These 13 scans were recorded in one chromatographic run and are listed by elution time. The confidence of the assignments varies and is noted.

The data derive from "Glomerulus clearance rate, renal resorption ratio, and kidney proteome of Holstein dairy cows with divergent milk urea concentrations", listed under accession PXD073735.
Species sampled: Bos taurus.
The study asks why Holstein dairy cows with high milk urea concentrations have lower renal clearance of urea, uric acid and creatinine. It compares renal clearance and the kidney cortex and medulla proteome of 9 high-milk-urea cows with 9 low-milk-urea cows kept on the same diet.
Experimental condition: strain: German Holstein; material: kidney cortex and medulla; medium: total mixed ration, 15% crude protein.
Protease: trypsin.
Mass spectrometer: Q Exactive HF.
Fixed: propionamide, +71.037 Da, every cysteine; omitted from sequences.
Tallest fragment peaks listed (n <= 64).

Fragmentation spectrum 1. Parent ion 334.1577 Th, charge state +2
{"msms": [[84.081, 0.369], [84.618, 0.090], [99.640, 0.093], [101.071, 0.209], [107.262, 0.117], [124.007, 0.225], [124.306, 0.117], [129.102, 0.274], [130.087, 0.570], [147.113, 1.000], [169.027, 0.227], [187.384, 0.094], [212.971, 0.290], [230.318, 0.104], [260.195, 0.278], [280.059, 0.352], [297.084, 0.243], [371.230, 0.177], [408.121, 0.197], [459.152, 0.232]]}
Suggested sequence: unknown

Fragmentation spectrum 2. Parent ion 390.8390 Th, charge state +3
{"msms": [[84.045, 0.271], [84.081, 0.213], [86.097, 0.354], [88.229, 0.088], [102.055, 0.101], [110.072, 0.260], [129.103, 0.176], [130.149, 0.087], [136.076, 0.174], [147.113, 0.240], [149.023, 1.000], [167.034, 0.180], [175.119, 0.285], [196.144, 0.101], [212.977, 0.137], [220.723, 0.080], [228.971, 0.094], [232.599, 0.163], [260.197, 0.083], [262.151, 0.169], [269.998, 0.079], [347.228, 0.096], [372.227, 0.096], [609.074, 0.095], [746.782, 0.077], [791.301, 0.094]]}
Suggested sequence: unassigned

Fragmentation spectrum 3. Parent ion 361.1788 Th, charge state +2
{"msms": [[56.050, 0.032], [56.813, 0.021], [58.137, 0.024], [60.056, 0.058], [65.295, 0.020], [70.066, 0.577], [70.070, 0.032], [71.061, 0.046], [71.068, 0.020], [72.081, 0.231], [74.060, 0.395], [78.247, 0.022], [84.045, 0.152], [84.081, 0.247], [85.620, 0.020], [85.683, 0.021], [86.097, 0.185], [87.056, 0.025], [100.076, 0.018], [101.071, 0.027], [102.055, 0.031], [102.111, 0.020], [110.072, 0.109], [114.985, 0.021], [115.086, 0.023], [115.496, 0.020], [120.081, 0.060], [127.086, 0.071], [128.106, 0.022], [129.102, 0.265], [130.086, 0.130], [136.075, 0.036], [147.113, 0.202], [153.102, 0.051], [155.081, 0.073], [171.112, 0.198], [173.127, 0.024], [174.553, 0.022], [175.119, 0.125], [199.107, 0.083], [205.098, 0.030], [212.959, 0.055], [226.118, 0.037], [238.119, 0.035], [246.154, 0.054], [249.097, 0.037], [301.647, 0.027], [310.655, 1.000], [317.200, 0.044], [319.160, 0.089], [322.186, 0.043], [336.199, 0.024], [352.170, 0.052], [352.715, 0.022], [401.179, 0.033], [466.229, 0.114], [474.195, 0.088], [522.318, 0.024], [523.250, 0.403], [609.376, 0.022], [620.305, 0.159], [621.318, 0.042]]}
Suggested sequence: TPGSMTK
Estimated confidence: 0.65
Lower-ranked matches: something unlisted (0.35)
Ion assignments: 70.066: imm(P); 71.068: imm(P) M+1; 74.060: a1; 84.081: imm(K-NH3); 127.086: int(PG-CO); 129.102: y1-H2O; 130.086: y1-NH3; 147.113: y1; 155.081: int(PG); 171.112: a2; 199.107: b2; 238.119: b3-H2O; 301.647: y6-H2O²⁺; 310.655: y6²⁺; 352.170: p-H2O²⁺; 466.229: y4; 474.195: b5; 523.250: y5; 620.305: y6

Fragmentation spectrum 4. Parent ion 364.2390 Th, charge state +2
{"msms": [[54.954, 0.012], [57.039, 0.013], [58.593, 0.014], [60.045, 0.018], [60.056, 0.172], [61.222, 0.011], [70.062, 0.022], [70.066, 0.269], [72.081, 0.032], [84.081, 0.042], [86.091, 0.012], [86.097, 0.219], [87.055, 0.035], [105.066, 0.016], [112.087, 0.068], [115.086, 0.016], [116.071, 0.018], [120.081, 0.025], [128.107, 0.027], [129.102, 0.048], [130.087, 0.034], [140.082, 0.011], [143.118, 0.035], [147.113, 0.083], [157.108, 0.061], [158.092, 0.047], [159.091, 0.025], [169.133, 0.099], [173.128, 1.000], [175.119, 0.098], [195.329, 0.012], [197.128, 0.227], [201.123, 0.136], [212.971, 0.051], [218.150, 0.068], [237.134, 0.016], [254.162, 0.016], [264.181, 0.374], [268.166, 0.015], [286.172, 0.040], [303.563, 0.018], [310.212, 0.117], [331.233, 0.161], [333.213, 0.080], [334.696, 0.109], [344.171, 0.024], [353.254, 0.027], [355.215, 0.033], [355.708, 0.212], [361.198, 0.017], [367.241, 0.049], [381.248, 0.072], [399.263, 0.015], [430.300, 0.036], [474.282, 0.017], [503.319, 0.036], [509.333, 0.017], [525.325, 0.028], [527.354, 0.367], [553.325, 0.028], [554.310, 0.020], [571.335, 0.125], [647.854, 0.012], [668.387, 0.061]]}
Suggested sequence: SIPVLAK
Estimated confidence: 0.75
Lower-ranked matches: something unlisted (0.25)
Ion assignments: 60.045: a1; 70.066: imm(P); 72.081: imm(V); 84.081: imm(K-NH3); 86.097: imm(L/I); 129.102: y1-H2O; 130.087: y1-NH3; 147.113: y1; 169.133: int(PV-CO); 173.128: a2; 197.128: int(PV); 201.123: b2; 218.150: y2; 264.181: y5²⁺; 310.212: int(IPV); 331.233: y3; 381.248: int(PVLA); 430.300: y4; 527.354: y5

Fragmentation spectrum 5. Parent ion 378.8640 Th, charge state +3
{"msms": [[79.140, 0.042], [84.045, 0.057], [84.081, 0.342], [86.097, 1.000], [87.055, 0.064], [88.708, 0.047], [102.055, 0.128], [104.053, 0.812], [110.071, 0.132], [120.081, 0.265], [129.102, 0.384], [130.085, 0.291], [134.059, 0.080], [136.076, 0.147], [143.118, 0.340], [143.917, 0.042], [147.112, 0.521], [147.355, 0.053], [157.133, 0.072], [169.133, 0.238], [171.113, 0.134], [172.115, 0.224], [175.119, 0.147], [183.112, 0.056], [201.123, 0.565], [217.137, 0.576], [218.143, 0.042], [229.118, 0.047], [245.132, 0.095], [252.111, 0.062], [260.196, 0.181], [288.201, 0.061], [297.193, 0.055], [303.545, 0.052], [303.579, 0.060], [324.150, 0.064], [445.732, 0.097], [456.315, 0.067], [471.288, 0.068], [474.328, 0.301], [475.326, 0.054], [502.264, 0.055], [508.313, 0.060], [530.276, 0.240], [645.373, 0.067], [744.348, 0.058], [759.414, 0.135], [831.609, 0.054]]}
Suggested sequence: MLMNHTFIK
Estimated confidence: 0.98
Theoretical neutral mass: 1133.5726 Da
Error: -2.1 ppm
Bonds covered: 6 of 8
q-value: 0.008
Organism: Bos taurus
Ion assignments: 84.081: imm(K-NH3); 86.097: imm(L/I); 87.055: imm(N); 104.053: imm(M); 110.071: imm(H); 120.081: imm(F); 129.102: y1-H2O; 130.085: y1-NH3; 147.112: y1; 217.137: a2; 245.132: b2; 252.111: int(NH); 260.196: y2; 445.732: y7²⁺; 508.313: y4; 645.373: y5; 759.414: y6

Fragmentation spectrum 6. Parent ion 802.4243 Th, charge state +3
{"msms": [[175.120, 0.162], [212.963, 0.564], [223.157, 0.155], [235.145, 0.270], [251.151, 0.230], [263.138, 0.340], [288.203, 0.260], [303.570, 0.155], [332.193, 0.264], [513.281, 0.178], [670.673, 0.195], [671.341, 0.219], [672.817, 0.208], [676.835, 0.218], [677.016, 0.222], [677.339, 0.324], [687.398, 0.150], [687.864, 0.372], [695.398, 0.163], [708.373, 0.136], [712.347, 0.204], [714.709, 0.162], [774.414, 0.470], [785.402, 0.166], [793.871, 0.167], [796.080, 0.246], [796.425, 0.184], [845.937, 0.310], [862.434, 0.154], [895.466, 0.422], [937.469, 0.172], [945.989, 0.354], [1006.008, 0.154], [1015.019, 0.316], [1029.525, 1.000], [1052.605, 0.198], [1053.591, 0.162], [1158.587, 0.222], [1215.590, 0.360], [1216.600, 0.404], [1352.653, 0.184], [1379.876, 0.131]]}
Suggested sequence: unassigned

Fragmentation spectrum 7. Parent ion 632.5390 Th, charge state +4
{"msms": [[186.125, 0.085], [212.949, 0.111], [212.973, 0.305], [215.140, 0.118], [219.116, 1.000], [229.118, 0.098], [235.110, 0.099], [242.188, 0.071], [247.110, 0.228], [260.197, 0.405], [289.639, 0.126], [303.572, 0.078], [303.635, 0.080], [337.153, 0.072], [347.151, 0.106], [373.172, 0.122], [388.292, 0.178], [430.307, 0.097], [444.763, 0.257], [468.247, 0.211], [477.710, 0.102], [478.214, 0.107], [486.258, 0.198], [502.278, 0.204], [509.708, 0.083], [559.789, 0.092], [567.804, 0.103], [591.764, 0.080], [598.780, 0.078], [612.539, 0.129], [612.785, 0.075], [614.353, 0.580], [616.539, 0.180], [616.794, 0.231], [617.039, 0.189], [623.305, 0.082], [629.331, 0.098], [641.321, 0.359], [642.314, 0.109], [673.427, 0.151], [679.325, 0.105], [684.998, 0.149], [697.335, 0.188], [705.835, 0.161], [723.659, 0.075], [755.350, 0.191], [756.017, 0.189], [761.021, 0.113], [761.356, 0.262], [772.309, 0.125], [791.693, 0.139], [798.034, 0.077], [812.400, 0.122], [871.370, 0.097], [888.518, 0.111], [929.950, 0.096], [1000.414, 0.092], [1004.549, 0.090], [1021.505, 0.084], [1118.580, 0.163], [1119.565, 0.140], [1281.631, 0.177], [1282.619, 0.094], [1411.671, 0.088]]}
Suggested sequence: no confident match

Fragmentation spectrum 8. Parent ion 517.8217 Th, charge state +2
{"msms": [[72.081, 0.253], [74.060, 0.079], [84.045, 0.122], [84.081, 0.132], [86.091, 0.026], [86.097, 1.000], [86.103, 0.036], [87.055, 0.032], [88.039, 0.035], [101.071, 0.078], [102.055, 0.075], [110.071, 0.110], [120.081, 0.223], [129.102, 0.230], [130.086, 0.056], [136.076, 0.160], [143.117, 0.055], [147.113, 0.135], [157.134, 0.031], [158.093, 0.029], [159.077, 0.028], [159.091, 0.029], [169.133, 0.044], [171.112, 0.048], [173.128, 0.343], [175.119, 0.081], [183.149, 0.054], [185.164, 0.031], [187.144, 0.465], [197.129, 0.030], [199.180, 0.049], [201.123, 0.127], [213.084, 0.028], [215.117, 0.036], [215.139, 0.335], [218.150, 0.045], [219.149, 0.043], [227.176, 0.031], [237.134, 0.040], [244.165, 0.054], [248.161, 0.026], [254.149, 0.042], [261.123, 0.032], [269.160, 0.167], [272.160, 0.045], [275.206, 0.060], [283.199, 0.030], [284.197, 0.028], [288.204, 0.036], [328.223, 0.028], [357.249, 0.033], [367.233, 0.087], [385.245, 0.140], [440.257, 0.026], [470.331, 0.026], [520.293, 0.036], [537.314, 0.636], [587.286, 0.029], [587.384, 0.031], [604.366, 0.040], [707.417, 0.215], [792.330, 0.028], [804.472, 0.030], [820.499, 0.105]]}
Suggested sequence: TLIKAYGIR
Estimated confidence: 0.25
Lower-ranked matches: something unlisted (0.75)
Ion assignments: 74.060: a1; 84.081: imm(K-NH3); 86.097: imm(L/I); 136.076: imm(Y); 158.093: y1-NH3; 175.119: y1; 187.144: a2; 197.129: b2-H2O; 215.139: b2; 288.204: y2; 328.223: b3; 707.417: y6; 820.499: y7

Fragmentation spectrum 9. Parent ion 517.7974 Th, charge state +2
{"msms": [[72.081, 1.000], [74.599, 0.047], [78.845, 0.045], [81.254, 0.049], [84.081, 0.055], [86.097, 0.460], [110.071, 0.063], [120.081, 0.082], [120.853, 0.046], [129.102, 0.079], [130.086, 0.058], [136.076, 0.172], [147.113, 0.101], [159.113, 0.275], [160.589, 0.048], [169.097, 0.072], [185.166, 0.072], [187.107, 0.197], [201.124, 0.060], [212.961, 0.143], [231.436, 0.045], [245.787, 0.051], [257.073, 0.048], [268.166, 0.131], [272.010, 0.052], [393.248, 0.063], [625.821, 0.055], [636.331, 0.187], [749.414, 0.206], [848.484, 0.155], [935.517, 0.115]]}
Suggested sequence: VSVIQDFVK
Estimated confidence: 0.90
Lower-ranked matches: VSVNDFIIK (0.05)
The evidence is split between these peptides.
Theoretical neutral mass: 1033.5808 Da
Error: -0.5 ppm
Bonds covered: 6 of 8
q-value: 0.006
Organism: Bos taurus
Ion assignments under the best match: 72.081: imm(V); 84.081: imm(K-NH3); 86.097: imm(L/I); 120.081: imm(F); 129.102: y1-H2O; 130.086: y1-NH3; 147.113: y1; 159.113: a2; 169.097: b2-H2O; 187.107: b2; 268.166: b3-H2O; 393.248: y3; 636.331: y5; 749.414: y6; 848.484: y7; 935.517: y8

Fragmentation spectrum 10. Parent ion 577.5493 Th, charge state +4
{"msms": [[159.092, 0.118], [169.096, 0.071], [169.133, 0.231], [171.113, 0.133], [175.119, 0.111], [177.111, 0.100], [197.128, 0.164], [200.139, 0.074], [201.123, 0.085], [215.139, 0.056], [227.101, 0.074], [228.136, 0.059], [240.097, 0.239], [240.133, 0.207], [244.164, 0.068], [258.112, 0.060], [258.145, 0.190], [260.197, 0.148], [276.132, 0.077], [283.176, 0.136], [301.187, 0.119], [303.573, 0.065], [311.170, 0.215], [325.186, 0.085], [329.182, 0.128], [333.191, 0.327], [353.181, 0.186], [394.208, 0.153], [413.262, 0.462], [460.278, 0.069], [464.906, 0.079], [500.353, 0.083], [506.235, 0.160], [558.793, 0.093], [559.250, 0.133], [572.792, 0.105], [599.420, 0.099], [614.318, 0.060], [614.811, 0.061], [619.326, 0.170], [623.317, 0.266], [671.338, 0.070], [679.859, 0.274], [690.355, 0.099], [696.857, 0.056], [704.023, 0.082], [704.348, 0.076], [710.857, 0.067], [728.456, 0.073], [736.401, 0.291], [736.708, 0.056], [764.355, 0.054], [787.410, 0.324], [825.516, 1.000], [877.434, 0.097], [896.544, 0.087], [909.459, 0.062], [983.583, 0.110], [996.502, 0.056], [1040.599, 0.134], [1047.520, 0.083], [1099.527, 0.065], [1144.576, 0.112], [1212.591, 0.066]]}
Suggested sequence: unidentified

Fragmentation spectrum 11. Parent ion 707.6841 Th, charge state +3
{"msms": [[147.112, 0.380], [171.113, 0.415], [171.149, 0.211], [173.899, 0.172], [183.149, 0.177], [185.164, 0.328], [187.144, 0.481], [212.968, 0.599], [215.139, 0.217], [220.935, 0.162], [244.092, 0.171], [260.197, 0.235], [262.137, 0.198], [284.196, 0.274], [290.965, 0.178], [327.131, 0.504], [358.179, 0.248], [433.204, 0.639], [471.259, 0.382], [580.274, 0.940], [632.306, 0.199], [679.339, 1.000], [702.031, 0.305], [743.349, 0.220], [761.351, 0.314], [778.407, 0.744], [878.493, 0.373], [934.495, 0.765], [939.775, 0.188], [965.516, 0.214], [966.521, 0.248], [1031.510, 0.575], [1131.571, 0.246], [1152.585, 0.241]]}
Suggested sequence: no peptide assigned
Seems to contain ions of: GM[+15.9949]SLNLEPDNVGVVVFGNDK, 3+, precursor 707.35. Ions: 147.112: y1; 262.137: y2; 433.204: y4; 580.274: y5; 632.306: b6; 679.339: y6; 761.351: b7; 778.407: y7; 934.495: y9

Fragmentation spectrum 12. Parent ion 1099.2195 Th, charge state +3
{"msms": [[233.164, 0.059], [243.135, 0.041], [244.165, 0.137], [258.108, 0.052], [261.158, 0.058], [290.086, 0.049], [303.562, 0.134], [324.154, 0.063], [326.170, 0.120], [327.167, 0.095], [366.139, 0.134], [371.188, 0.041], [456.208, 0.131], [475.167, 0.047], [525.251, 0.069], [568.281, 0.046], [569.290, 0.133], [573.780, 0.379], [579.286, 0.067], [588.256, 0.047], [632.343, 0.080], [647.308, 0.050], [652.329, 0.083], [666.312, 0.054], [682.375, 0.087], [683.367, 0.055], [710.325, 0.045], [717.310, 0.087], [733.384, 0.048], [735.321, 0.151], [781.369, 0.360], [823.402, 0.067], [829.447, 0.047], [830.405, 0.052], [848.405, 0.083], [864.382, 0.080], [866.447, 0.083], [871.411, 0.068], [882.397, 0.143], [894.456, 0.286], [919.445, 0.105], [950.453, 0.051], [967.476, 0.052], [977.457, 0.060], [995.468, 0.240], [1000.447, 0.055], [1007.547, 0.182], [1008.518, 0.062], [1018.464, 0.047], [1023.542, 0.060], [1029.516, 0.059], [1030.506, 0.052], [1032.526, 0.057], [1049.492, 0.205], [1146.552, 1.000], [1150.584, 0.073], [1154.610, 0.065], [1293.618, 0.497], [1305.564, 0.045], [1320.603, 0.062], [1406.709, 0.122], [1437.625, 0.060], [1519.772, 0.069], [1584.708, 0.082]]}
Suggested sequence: no peptide assigned

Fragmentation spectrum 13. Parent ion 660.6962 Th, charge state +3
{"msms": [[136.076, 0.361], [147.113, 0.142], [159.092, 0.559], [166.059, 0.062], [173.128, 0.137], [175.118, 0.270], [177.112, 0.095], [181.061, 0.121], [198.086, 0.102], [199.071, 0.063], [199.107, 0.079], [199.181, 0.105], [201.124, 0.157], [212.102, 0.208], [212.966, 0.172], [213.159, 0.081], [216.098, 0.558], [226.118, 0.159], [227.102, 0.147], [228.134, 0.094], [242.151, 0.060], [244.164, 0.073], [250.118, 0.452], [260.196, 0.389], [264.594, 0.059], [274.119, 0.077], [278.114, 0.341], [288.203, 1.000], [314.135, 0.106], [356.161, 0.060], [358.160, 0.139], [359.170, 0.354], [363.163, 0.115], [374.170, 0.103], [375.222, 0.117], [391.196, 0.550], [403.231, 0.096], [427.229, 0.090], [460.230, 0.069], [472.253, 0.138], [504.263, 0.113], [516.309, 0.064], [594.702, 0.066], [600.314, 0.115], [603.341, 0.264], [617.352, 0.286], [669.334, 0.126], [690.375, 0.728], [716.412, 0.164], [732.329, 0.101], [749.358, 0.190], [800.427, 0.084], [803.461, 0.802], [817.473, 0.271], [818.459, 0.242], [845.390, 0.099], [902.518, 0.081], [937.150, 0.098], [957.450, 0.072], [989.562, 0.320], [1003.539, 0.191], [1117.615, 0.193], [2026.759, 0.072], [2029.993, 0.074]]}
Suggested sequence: not identified
Seems to contain ions of: NYLPNFIQSVLSSIDLR, 3+, precursor 660.36. Ions: 175.118: y1; 278.114: b2; 288.203: y2; 391.196: b3; 403.231: y3; 690.375: y6; 749.358: b6; 803.461: y7; 989.562: y9; 1117.615: y10